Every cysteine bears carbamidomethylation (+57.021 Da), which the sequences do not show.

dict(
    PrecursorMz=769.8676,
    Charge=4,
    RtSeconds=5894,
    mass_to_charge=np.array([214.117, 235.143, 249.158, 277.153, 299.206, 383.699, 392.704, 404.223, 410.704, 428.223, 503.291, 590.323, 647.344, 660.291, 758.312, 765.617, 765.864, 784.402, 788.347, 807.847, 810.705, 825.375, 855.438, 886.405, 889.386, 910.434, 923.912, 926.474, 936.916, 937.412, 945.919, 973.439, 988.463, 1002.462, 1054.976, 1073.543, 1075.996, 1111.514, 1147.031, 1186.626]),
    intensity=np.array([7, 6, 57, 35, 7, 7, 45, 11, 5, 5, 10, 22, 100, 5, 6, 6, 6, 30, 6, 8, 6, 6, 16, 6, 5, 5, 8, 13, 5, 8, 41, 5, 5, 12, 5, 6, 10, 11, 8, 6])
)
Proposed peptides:
- IYVGGLPYSTTEQQLSDLFAAHGSVASAR with a calcium ion in place of two protons (+37.947 Da); the site is not settled | 40%
- anything else | 60%
What each peak is: y4 at 404.223, y5 at 503.291, y6 at 590.323, y7 at 647.344, y8 at 784.402, y8++ at 392.704, y9 at 855.438, y9++ at 428.223, y10 at 926.474, y11 at 1073.543, y12 at 1186.626, y23+++ at 825.375, y28+++ at 988.463, b2 at 277.153, y8-H2O++ at 383.699, y20-H2O++ at 1054.976, a2 at 249.158, precursor-NH3++++ at 765.617, int(VGG) at 214.117, precursor-NH3++++ M+1 at 765.864

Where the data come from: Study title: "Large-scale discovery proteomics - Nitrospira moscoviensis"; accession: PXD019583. In terms of species, the sample is from Nitrospira moscoviensis. Sample details: run type: fraction series; strain: M-1; genome: NZ_CP011801.1; material: cells; medium: NOB mineral salts medium with nitrite; setting: membrane bioreactor, steady state; extract: soluble protein fraction, high pH reversed-phase fractionated; fraction: high pH fraction 6. The digestion used trypsin. Source instrument: Q Exactive.